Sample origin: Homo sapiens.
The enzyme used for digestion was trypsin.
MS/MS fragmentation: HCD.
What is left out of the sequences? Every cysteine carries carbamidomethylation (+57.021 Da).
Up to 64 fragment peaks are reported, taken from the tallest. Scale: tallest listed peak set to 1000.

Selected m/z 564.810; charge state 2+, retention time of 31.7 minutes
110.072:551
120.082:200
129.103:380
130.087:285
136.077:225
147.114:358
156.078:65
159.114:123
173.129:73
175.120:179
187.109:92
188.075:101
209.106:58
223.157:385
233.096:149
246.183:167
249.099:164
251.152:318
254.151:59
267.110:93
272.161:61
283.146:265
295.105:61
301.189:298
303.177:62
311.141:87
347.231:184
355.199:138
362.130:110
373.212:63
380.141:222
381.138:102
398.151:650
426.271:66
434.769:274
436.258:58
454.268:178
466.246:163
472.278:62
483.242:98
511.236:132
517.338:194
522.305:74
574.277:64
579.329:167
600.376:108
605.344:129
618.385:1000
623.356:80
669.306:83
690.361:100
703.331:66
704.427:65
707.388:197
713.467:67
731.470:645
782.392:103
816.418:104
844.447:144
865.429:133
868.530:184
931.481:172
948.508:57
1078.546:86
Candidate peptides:
#1 MQ[Deamidated]HITGLTVK [almost certain]
PTMs: deamidation on Q2
Monoisotopic mass: 1127.6009 Da
Matched intensity: 61%
Peak identities:
imm. H 110.072
y1-H2O 129.103
y1-NH3 130.087
y1 147.114
int(HI-CO) 223.157
a2 233.096
y2 246.183
int(HI) 251.152
int(ITG-H2O) 254.151
int(Q[Deamidated]H) 267.110
int(ITG) 272.161
y3 347.231
int(TGLT) 373.212
b3-H2O 380.141
b3 398.151
y8²⁺ 434.769
b9-NH3²⁺ 483.242
b4 511.236
y5 517.338
y6-H2O 600.376
y6 618.385
b6 669.306
y7-H2O 713.467
y7 731.470
b7 782.392
b8-H2O 865.429
y8 868.530